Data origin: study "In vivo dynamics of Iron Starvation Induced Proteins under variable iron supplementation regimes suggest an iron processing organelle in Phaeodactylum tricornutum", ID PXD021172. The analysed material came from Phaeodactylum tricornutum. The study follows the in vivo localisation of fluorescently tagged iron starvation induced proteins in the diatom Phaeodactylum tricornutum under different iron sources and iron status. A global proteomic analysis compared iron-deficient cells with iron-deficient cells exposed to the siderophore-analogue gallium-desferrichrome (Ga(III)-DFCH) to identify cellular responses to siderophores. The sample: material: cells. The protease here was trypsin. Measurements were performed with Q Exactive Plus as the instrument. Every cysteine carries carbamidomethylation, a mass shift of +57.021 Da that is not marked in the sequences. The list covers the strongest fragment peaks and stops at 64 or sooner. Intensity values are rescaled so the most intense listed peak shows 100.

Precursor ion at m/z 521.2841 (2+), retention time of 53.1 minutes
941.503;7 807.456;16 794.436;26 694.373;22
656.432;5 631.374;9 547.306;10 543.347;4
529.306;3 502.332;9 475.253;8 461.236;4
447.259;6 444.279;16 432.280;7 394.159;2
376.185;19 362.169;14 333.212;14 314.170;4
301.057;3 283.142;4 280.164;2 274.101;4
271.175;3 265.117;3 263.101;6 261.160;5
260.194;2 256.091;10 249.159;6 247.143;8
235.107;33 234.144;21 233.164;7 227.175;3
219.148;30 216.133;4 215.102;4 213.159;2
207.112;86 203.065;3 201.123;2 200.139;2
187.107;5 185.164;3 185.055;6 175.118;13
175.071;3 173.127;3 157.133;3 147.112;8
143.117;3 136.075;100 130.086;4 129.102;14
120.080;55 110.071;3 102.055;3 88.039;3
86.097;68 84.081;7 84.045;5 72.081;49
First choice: AYLFDVVSK 99%
PTMs: none; Monoisotopic mass: 1040.5542 Da; Intensity explained: 73%; Bond coverage: 7 of 8; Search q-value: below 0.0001; Protein match: Ras-related GTP-binding protein (PHATRDRAFT_14103, B7G3E2)
Identified fragments:
941.503;7[unassigned] 807.456;16[y7] 794.436;26[unassigned] 694.373;22[y6]
656.432;5[unassigned] 631.374;9[unassigned] 547.306;10[y5] 543.347;4[unassigned]
529.306;3[unassigned] 502.332;9[unassigned] 475.253;8[LFDV internal] 461.236;4[FDVV internal]
447.259;6[unassigned] 444.279;16[unassigned] 432.280;7[y4] 394.159;2[unassigned]
376.185;19[LFD internal] 362.169;14[FDV internal] 333.212;14[y3] 314.170;4[DVV internal]
301.057;3[unassigned] 283.142;4[unassigned] 280.164;2[unassigned] 274.101;4[unassigned]
271.175;3[unassigned] 265.117;3[unassigned] 263.101;6[FD internal] 261.160;5[LF internal]
260.194;2[unassigned] 256.091;10[unassigned] 249.159;6[unassigned] 247.143;8[unassigned]
235.107;33[b2] 234.144;21[y2] 233.164;7[LF-CO internal] 227.175;3[unassigned]
219.148;30[unassigned] 216.133;4[y2-H2O] 215.102;4[DV internal] 213.159;2[unassigned]
207.112;86[a2] 203.065;3[unassigned] 201.123;2[unassigned] 200.139;2[unassigned]
187.107;5[VS internal] 185.164;3[unassigned] 185.055;6[unassigned] 175.118;13[unassigned]
175.071;3[unassigned] 173.127;3[unassigned] 157.133;3[unassigned] 147.112;8[y1]
143.117;3[unassigned] 136.075;100[immonium Y] 130.086;4[y1-NH3] 129.102;14[y1-H2O]
120.080;55[immonium F] 110.071;3[unassigned] 102.055;3[unassigned] 88.039;3[immonium D]
86.097;68[immonium L/I] 84.081;7[immonium K-NH3] 84.045;5[unassigned] 72.081;49[immonium V]
Probably mixed in: DSALLVPSLK/2 at m/z 521.81, with 203.065 b2; 260.194 y2; 274.101 b3; 444.279 y4; 543.347 y5; 656.432 y6